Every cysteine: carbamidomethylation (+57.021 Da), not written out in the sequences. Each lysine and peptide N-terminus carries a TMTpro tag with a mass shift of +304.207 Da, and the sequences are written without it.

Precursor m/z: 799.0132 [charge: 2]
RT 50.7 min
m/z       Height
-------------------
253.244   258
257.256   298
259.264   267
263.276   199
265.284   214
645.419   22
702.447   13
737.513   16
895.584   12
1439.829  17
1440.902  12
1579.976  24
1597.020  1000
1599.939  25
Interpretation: KASGPPK
Reliability: good, 90%
PTMs: only the fixed ones | Molecular formula: C54[13C]21H128N12[15N]6O18 | Precursor mass error: -3.9 ppm | Intensity explained: 45% | Bonds covered: 3 of 6 | Neutral mass: 1596.012 Da | Stretches of unproven order: A2-S3, P5-K7
Annotated peaks: 645.419 [y3]; 702.447 [y4]; 737.513 [b1]; 895.584 [b3]; 1597.020 [p]

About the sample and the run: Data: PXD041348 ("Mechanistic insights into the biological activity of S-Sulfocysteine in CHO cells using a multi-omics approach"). This sample is of Cricetulus griseus origin. Experimental condition: run type: fraction series; strain: CHO-K1 GS; material: cells; extract: tryptic peptides, high pH reversed-phase fraction; fraction: fraction 4. enzyme=trypsin. Source instrument: timsTOF Pro.